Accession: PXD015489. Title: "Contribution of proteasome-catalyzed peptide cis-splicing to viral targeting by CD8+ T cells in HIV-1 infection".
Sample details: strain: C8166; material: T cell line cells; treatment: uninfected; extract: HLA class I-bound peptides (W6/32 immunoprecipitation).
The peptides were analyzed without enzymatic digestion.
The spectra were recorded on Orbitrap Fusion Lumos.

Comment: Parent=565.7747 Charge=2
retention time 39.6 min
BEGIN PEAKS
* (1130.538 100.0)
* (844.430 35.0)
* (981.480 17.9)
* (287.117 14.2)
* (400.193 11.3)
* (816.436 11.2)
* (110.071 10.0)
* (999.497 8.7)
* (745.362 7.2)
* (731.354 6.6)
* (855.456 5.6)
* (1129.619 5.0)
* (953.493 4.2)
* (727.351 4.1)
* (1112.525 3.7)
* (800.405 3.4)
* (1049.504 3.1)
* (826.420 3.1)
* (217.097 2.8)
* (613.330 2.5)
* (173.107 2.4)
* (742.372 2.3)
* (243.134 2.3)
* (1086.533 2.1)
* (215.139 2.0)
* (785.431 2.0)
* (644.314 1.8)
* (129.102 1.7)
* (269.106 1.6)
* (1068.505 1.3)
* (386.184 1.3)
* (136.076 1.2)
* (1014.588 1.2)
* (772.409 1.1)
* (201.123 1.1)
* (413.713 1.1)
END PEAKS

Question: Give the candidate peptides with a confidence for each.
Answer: RQDPFTVHM, probability 99%

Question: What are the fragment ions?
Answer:
- 287.117: y2
- 386.184: y3
- 731.354: y6
- 400.193: b3
- 644.314: b5
- 745.362: b6
- 844.430: b7
- 981.480: b8
- 269.106: y2-H2O
- 727.351: b6-H2O
- 826.420: b7-H2O
- 413.713: b7-H2O++
- 816.436: a7
- 953.493: a8
- 1130.538: p
- 110.071: imm(H)